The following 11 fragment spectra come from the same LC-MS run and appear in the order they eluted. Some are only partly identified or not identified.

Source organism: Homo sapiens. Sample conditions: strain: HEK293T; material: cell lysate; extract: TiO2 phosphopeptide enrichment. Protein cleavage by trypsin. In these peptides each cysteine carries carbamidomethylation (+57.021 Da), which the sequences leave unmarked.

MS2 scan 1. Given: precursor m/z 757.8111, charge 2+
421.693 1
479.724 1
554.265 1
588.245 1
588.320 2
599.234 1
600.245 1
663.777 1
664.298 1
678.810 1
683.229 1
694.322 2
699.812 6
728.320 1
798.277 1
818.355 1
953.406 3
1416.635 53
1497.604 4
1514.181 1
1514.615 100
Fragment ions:
1514.615  parent
588.320  y(4)
599.234  y(9)-H2O++
683.229  b(6)
Proposed peptide: AVEESS[Phospho]DEERQR [speculative]; AVEES[Phospho]SDEERQR [speculative]
Observed mass: 1513.608 Da

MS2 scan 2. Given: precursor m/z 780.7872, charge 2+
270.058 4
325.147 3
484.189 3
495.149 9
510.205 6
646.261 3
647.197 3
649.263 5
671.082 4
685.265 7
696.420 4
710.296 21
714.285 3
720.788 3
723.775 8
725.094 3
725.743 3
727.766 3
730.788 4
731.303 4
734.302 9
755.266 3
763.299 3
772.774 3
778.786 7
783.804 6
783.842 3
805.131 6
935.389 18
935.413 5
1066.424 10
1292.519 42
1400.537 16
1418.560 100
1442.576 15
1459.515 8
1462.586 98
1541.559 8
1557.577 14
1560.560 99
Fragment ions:
1560.560  parent
1292.519  y(11)
935.389  y(8)
1066.424  y(9)
495.149  b(4)
734.302  y(6)
1459.515  y(12)
Proposed peptide: TS[Phospho]PEMSNSNNDER [fair]; T[Phospho]SPEMSNSNNDER [speculative]
Observed mass: 1559.560 Da

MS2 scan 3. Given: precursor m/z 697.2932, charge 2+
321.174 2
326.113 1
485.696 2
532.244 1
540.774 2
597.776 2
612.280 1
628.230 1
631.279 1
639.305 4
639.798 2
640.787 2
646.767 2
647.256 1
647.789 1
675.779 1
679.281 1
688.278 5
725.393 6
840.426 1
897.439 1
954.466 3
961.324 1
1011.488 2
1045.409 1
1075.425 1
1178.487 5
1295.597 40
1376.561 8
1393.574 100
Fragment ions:
1393.574  parent
725.393  y(7)
1178.487  y(12)
688.278  parent-H2O++
954.466  y(10)
1011.488  y(11)
321.174  y(3)
597.776  y(13)-H3PO4++
646.767  y(13)++
628.230  b(8)-H3PO4
897.439  y(9)
840.426  y(8)
Proposed peptide: TNS[Phospho]GGGDGPHISSK [good]
Calculated mass: 1392.5671 Da
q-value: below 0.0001
Observed mass: 1392.572 Da

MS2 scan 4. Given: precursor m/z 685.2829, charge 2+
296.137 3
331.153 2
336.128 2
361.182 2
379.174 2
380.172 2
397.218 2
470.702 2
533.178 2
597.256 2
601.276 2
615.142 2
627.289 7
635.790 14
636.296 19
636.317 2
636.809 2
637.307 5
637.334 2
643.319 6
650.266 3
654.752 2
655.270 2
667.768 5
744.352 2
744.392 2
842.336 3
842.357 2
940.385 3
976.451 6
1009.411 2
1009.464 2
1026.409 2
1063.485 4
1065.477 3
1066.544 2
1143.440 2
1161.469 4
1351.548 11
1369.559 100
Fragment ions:
1369.559  parent
636.296  parent-H3PO4++
976.451  y(10)-H3PO4
643.319  y(7)-H3PO4
1063.485  y(11)-H3PO4
1161.469  y(11)
842.336  y(8)
296.137  b(3)
379.174  b(4)-H2O
361.182  y(3)
1143.440  y(11)-H2O
744.352  y(8)-H3PO4
Proposed peptide: AHSTMTGS[Phospho]GVDAR [fair]; AHSTMT[Phospho]GSGVDAR [speculative]
Observed mass: 1368.551 Da

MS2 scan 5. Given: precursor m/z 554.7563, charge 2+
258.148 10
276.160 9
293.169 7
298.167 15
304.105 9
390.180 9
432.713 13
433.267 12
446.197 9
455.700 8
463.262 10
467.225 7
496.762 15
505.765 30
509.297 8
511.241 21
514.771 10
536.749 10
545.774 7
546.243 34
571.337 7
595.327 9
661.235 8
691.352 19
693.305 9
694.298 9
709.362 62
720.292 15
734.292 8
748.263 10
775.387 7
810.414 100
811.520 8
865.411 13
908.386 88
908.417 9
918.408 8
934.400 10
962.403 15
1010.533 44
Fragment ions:
810.414  y(7)-H3PO4
908.386  y(7)
709.362  y(6)-H3PO4
546.243  parent-NH3++
505.765  parent-H3PO4++
511.241  y(8)++
962.403  b(8)
298.167  y(5)-H3PO4++
432.713  b(8)-H3PO4++
258.148  y(2)-H2O
693.305  y(5)
595.327  y(5)-H3PO4
276.160  y(2)
Proposed peptide: SLTNS[Phospho]HLEK [firm]
Calculated mass: 1107.4962 Da
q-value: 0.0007
Observed mass: 1107.498 Da

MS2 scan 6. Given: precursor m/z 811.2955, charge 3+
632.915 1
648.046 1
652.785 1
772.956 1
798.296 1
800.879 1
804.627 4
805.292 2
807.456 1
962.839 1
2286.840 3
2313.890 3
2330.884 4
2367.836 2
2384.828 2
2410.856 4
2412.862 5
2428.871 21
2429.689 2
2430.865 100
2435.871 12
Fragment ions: -
Proposed peptide: unidentified
Observed mass: 2430.865 Da

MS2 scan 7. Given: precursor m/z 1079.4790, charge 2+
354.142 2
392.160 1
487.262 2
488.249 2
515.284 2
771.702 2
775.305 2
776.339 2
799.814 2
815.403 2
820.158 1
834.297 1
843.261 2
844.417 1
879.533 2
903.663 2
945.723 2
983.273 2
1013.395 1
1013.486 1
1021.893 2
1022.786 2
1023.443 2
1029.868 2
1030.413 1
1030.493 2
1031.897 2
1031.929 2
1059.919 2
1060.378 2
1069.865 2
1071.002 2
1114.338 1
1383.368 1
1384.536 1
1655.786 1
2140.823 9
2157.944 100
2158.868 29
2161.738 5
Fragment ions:
2157.944  parent
488.249  y(4)
515.284  b(5)
815.403  b(7)
1030.493  b(10)
1013.486  b(10)-NH3
Proposed peptide: LSQSVYHGASSEGSLS[Phospho]PDTR [speculative]; LSQSVYHGASSEGS[Phospho]LSPDTR [speculative]; LSQSVYHGASS[Phospho]EGSLSPDTR [speculative]
Observed mass: 2156.943 Da

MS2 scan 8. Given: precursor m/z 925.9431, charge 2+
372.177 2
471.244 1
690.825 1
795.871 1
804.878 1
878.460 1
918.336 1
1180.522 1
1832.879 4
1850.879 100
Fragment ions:
1850.879  parent
372.177  b(3)
690.825  y(13)++
1180.522  y(11)
795.871  y(15)-H2O++
471.244  b(4)
804.878  y(15)++
Proposed peptide: IEEVLSPEGSPSKS[Phospho]PSK [tentative]; IEEVLSPEGS[Phospho]PSKSPSK [speculative]; IEEVLSPEGSPSKSPS[Phospho]K [speculative]; IEEVLSPEGSPS[Phospho]KSPSK [speculative]
Observed mass: 1849.872 Da

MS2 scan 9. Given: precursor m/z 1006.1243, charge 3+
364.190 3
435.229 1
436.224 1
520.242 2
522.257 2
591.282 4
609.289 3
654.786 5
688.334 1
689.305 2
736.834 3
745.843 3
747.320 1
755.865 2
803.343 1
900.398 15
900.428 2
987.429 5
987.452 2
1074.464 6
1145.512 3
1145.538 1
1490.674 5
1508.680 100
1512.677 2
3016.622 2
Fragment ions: -
Proposed peptide: unknown
Observed mass: 3015.351 Da

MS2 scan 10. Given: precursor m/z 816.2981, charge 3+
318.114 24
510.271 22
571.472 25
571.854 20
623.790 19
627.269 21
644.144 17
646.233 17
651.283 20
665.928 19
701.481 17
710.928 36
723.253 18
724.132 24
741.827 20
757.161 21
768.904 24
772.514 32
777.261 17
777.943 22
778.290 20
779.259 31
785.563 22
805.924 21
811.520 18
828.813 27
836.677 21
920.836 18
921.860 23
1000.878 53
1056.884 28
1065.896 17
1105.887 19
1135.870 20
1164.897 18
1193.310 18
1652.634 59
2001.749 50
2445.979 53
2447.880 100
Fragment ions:
1652.634  y(13)
1000.878  y(16)++
1056.884  y(17)-NH3++
318.114  b(3)
778.290  y(12)++
777.261  b(7)-H2O
Proposed peptide: DMAECSTPLPEDCS[Phospho]PTHS[Phospho]PR [fair]; DMAECSTPLPEDCSPT[Phospho]HS[Phospho]PR [speculative]; DMAECSTPLPEDCS[Phospho]PT[Phospho]HSPR [speculative]
Observed mass: 2445.872 Da

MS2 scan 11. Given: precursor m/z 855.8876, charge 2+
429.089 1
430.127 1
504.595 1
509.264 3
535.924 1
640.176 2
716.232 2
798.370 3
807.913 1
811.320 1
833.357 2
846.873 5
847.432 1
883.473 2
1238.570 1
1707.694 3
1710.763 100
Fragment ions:
1710.763  parent
846.873  parent-H2O++
509.264  y(5)
798.370  y(13)++
716.232  b(5)
1238.570  y(10)
Proposed peptide: DKNDY[Phospho]LPLYSSSTK [good]
Calculated mass: 1709.7549 Da
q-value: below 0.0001
Observed mass: 1709.761 Da